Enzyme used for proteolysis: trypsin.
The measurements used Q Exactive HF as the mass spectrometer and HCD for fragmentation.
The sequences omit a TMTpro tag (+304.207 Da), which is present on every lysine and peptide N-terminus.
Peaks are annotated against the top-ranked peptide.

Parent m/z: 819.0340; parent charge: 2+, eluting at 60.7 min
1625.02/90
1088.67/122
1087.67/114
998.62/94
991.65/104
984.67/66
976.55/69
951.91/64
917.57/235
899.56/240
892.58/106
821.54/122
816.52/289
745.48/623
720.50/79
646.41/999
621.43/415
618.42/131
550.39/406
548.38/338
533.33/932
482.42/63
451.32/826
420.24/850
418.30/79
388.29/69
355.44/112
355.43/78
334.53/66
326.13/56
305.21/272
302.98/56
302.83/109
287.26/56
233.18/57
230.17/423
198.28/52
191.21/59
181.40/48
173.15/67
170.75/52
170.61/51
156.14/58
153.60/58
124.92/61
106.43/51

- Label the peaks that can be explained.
  305.21 cleaved tag | 420.24 b(1) | 451.32 y(1) | 533.33 b(2) | 550.39 y(2) | 618.42 a(3) | 621.43 y(3) | 646.41 b(3) | 720.50 y(4) | 745.48 b(4) | 816.52 b(5) | 821.54 y(5) | 892.58 y(6) | 899.56 b(6)-H2O | 917.57 b(6) | 991.65 y(7) | 998.62 b(7)-H2O | 1087.67 b(8) | 1088.67 b(8) 13C

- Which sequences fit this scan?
  DLIVATVAVK
Posterior probability: 99%

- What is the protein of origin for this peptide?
  Bifunctional purine biosynthesis protein ATIC (Atic, Q9CWJ9), residues 417 to 426.

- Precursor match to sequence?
  The calculated m/z is 819.0283, so the error is +7.0 ppm.

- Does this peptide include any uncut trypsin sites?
  None were missed.

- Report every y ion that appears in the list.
  y1, y2, y3, y4, y5, y6 and y7.